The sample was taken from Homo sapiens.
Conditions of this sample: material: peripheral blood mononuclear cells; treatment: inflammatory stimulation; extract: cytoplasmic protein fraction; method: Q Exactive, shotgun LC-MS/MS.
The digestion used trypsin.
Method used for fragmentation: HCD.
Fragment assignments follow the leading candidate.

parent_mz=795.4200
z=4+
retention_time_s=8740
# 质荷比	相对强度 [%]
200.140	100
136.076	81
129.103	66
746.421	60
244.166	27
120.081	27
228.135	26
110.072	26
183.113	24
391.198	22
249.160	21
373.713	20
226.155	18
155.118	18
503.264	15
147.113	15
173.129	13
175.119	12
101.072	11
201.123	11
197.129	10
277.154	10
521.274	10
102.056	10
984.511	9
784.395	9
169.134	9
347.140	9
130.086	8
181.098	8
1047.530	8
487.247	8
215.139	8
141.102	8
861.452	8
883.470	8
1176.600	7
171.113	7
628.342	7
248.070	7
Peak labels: 147.113 y1; 244.166 y2; 521.274 y4; 746.421 y6; 373.713 y6 2+; 861.452 y7; 1176.600 y10; 228.135 b2; 391.198 b3; 129.103 y1-H2O; 130.086 y1-NH3; 226.155 y2-H2O; 503.264 y4-H2O; 200.140 a2; 173.129 internal LS-CO; 183.113 internal LS-H2O; 197.129 internal TL-H2O; 201.123 internal LS; 215.139 internal TL; 248.070 internal SC[+57.0215]; 249.160 internal LY-CO; 277.154 internal LY; 347.140 internal SC[+57.0215]V; 101.072 imm Q; 102.056 imm E; 136.076 imm Y
Likeliest peptide: NLYLSC[+57.0215]VLKDDKPTLQLESVDPKNYPK via the M+1 peak (90%)
Elemental formula: C142H229N35O45S; Calculated mass: 3176.6428 Da; Backbone bonds with an ion: 8 of 26; Neutral mass: 3177.651 Da (M+1 peak)